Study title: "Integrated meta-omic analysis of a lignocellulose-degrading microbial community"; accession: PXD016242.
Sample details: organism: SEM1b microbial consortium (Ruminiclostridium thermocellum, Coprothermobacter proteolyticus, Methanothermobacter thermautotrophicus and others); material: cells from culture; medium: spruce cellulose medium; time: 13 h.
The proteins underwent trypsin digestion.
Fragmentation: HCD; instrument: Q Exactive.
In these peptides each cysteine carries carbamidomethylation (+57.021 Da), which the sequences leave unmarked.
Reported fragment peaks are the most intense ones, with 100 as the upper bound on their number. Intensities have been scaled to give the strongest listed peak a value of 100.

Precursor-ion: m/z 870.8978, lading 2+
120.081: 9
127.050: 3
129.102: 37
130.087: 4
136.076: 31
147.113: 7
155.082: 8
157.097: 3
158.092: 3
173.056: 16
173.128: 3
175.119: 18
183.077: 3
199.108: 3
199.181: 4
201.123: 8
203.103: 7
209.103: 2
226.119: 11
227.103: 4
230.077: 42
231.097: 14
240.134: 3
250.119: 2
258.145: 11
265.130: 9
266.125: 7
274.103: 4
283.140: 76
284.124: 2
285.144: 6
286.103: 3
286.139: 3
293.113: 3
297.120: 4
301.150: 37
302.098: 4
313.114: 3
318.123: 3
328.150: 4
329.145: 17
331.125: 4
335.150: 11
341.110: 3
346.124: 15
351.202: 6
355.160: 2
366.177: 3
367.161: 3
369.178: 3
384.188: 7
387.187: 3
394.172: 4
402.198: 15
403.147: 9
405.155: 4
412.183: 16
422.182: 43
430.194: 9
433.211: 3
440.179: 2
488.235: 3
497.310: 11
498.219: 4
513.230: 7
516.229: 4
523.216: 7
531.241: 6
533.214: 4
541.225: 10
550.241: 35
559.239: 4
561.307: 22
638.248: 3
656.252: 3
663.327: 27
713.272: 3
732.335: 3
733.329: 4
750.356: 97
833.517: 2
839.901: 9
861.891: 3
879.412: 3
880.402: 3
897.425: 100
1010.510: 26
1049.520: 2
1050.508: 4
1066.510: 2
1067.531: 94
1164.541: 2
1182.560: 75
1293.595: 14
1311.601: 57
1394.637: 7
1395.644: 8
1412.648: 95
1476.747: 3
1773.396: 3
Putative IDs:
#1 GDGVTEDGLFSLQSCR | confident
Modified residues: only the fixed ones | Chemical formula: C71H113N21O28S | Mass error: +1.5 ppm | Intensity explained: 76% | Backbone bonds with an ion: 14 of 15 | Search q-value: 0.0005 | Neutral mass: 1739.781 Da | Stretches of unproven order: G1-D2
Peak identities: y1+ = 175.119 | y2+ = 335.150 | y3+ = 422.182 | y4+ = 550.241 | y5+ = 663.327 | y6+ = 750.356 | y7+ = 897.425 | y8+ = 1010.510 | y9+ = 1067.531 | y10+ = 1182.560 | y11+ = 1311.601 | y12+ = 1412.648 | b2+ = 173.056 | b3+ = 230.077 | b4+ = 329.145 | b5+ = 430.194 | b6+ = 559.239 | y1-NH3+ = 158.092 | y2-NH3+ = 318.123 | y3-NH3+ = 405.155 | y4-NH3+ = 533.214 | y6-NH3+ = 733.329 | y7-H2O+ = 879.412 | y7-NH3+ = 880.402 | y9-H2O+ = 1049.520 | y9-NH3+ = 1050.508 | y10-H2O+ = 1164.541 | y11-H2O+ = 1293.595 | y12-H2O+ = 1394.637 | b5-H2O+ = 412.183 | b6-H2O+ = 541.225 | b7-H2O+ = 656.252 | b8-H2O+ = 713.272 | a4+ = 301.150 | a5+ = 402.198 | a6+ = 531.241 | parent-H2O++ = 861.891 | int. GV-CO = 129.102 | int. GV = 157.097 | int. VT-CO = 173.128 | int. VT = 201.123 | int. TE-CO = 203.103 | int. TE = 231.097 | int. GVT-H2O = 240.134 | int. GVT = 258.145 | int. DGL = 286.139 | int. EDG = 302.098 | int. TED = 346.124 | int. GVTE = 387.187 | int. TEDG = 403.147 | int. DGLF = 433.211 | imm(F) = 120.081 | y12-H2O+ 13C = 1395.644